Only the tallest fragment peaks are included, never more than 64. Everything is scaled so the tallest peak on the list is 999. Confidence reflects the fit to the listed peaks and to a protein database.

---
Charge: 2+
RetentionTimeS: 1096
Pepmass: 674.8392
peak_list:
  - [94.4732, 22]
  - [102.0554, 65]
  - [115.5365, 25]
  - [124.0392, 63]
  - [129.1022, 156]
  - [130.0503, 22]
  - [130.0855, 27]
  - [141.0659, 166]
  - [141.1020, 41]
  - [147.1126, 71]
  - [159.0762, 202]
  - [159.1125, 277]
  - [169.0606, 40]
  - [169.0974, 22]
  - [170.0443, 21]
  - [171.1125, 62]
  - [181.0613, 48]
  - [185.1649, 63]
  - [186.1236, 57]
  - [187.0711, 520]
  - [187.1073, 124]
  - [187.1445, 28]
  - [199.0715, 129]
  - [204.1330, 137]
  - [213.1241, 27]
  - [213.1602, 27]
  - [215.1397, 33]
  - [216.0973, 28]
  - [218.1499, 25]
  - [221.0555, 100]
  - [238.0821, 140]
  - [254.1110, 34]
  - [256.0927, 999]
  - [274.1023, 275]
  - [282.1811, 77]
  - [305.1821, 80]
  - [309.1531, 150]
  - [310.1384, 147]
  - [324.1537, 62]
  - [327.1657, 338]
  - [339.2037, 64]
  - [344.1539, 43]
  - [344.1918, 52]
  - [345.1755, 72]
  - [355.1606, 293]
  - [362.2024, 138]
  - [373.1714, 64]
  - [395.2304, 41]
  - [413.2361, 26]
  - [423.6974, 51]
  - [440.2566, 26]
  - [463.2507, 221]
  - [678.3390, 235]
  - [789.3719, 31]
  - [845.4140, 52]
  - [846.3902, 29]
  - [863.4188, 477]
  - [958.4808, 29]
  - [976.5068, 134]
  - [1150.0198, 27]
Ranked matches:
* GESVIGQSQTGTGK (0.99)
Chemical formula: C54H93N17O23
Calculated mass: 1347.6630 Da
Precursor error: +0.6 ppm
Bond coverage: 10 of 13
Observed mass: 1347.664 Da
Residues the ladder does not order: G1-E2, G6-Q7, S8-Q9
Assigned peaks: imm. E 102.0554, y1-18 129.1022, y1-17 130.0855, y1 147.1126, a2 159.0762, b2-18 169.0606, internal IG 171.1125, internal VI-28 185.1649, y2-18 186.1236, b2 187.0711, y2-17 187.1073, y2 204.1330, internal VI 213.1602, internal QS 216.0973, b3-18 256.0927, b3 274.1023, y3 305.1821, internal QSQ 344.1539, y4-18 344.1918, y4-17 345.1755, b4-18 355.1606, y4 362.2024, b4 373.1714, y9-17^2 423.6974, y5 463.2507, y7 678.3390, y8-17 789.3719, y9-18 845.4140, y9-17 846.3902, y9 863.4188, y10 976.5068

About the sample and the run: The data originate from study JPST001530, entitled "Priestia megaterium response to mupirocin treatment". Biological source: Priestia megaterium NBRC 15308 = ATCC 14581. Proteomic analysis of Priestia megaterium cells on a Q Exactive mass spectrometer. Sample conditions: strain: NBRC 15308 (ATCC 14581). The proteins underwent trypsin digestion. Instrument used: Q Exactive.